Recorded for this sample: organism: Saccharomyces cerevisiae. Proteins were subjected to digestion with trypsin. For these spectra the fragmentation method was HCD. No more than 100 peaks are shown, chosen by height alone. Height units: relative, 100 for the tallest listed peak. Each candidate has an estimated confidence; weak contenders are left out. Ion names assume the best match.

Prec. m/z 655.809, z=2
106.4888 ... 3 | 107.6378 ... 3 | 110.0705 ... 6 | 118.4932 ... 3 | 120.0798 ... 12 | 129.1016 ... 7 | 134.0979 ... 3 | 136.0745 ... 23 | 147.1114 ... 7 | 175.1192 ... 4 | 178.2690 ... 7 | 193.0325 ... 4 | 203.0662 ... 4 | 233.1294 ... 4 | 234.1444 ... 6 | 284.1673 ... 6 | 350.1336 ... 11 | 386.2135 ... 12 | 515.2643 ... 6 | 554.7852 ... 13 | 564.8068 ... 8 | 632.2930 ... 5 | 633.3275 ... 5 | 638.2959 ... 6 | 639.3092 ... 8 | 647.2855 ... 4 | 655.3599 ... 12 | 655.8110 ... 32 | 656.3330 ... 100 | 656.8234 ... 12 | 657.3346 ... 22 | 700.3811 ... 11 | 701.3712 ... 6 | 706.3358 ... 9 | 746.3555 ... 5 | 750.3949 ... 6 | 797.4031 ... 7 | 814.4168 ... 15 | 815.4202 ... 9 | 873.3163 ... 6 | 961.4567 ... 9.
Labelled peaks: y1+ +R at 175.1192, y3+ +PN at 386.2135, y4+ +E at 515.2643, y6+ +GK at 700.3811, y7+ +N at 814.4168, y9++ +FF at 554.7852, b2+ +SD at 203.0662, b3+ +F at 350.1336, y7-NH3+ at 797.4031, p-NH3++ at 647.2855, p++ at 655.8110, Imm-F at 120.0798, y7+ isotope at 815.4202
First choice: SDFFNGKEPNR
Certainty: 0.99
Monoisotopic mass: 1309.6051 Da
Bond coverage: 7 of 10
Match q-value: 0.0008
Precursor neutral mass: 1309.603 Da
Termini: one end was not made by the enzyme
Order not shown by the fragments: S1-D2, G6-K7, P9-N10